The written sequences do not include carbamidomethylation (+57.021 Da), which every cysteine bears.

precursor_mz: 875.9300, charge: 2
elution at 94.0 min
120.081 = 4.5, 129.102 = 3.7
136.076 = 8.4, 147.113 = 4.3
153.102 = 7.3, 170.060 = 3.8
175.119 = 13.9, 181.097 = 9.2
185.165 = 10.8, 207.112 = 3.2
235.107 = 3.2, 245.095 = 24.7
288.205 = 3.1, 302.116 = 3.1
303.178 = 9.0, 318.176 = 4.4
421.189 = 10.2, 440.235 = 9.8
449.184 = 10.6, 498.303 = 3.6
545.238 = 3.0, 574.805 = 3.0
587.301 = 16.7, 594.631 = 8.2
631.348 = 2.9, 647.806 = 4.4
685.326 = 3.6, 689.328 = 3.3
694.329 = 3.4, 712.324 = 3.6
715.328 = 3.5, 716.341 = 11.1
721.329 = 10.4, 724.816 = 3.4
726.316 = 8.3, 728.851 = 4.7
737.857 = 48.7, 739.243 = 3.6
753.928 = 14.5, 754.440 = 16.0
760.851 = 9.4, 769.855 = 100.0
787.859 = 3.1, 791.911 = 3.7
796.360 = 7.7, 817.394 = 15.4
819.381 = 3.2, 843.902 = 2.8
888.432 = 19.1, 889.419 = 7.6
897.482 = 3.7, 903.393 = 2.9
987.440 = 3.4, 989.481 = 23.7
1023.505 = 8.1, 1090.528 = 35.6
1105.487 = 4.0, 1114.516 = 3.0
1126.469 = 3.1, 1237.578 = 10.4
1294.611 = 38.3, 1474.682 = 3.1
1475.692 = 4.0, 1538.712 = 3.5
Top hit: LVPM(ox)GFTTATEFHQR
How sure: 0.99
Other candidates: nothing close
Modifications: oxidation on M4
Chemical formula: C78H119N21O23S
Mass error: -3.1 ppm
Matched intensity: 69%
Bond coverage: 14 of 14
Precursor neutral mass: 1749.845 Da
Fragment ions:
120.081 = 4.5 Imm-F, 129.102 = 3.7 none
136.076 = 8.4 none, 147.113 = 4.3 none
153.102 = 7.3 none, 170.060 = 3.8 none
175.119 = 13.9 y1, 181.097 = 9.2 none
185.165 = 10.8 a2, 207.112 = 3.2 none
235.107 = 3.2 none, 245.095 = 24.7 internal PM(ox)
288.205 = 3.1 none, 302.116 = 3.1 internal PM(ox)G
303.178 = 9.0 y2, 318.176 = 4.4 none
421.189 = 10.2 none, 440.235 = 9.8 y3
449.184 = 10.6 internal PM(ox)GF, 498.303 = 3.6 none
545.238 = 3.0 none, 574.805 = 3.0 none
587.301 = 16.7 y4, 594.631 = 8.2 none
631.348 = 2.9 none, 647.806 = 4.4 y11(2+)
685.326 = 3.6 none, 689.328 = 3.3 y12-64(2+)
694.329 = 3.4 none, 712.324 = 3.6 y12-18(2+)
715.328 = 3.5 none, 716.341 = 11.1 y5
721.329 = 10.4 y12(2+), 724.816 = 3.4 none
726.316 = 8.3 none, 728.851 = 4.7 none
737.857 = 48.7 y13-64(2+), 739.243 = 3.6 none
753.928 = 14.5 none, 754.440 = 16.0 none
760.851 = 9.4 y13-18(2+), 769.855 = 100.0 y13(2+)
787.859 = 3.1 none, 791.911 = 3.7 none
796.360 = 7.7 none, 817.394 = 15.4 y6
819.381 = 3.2 y14(2+), 843.902 = 2.8 none
888.432 = 19.1 y7, 889.419 = 7.6 none
897.482 = 3.7 none, 903.393 = 2.9 none
987.440 = 3.4 none, 989.481 = 23.7 y8
1023.505 = 8.1 none, 1090.528 = 35.6 y9
1105.487 = 4.0 none, 1114.516 = 3.0 none
1126.469 = 3.1 none, 1237.578 = 10.4 y10
1294.611 = 38.3 y11, 1474.682 = 3.1 none
1475.692 = 4.0 none, 1538.712 = 3.5 y13

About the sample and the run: Species sampled: Homo sapiens. Digestion enzyme: trypsin. Peptides were fragmented with HCD.